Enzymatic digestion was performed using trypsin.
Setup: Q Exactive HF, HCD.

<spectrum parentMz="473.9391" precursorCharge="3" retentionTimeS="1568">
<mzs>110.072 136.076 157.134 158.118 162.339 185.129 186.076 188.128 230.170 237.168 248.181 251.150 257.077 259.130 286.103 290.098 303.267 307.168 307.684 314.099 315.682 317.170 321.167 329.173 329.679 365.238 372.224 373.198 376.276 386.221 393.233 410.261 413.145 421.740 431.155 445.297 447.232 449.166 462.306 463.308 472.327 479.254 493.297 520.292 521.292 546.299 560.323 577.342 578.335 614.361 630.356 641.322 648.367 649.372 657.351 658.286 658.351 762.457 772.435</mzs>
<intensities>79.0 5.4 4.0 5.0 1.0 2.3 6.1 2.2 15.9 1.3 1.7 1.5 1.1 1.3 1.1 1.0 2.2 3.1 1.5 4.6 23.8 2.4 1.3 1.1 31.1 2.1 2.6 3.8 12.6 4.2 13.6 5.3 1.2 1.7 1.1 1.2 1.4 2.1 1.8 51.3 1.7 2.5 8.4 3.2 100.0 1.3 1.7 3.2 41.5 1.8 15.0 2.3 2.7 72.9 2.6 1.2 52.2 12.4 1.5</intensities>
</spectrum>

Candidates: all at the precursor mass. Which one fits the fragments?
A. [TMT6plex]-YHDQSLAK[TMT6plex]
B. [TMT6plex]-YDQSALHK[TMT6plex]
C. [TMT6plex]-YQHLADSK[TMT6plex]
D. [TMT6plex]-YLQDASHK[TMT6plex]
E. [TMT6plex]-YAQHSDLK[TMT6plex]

Option C. Matched ions (b and y): 2 for A, 2 for B, 12 for C, 2 for D and 2 for E.

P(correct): 0.99
Explained peaks:
110.072 → imm. H
136.076 → imm. Y
157.134 → LA-CO internal
185.129 → LA internal
230.170 → cleaved tag
251.150 → HL internal
321.167 → b3-NH3++
329.679 → b3++
365.238 → a1+
376.276 → y1+
386.221 → b4++
393.233 → b1+
421.740 → b5++
445.297 → y2-H2O+
463.308 → y2+
479.254 → b6++
493.297 → a2+
521.292 → b2+
560.323 → y3-H2O+
578.335 → y3+
630.356 → a3+
641.322 → b3-NH3+
649.372 → y4+
658.351 → b3+
762.457 → y5+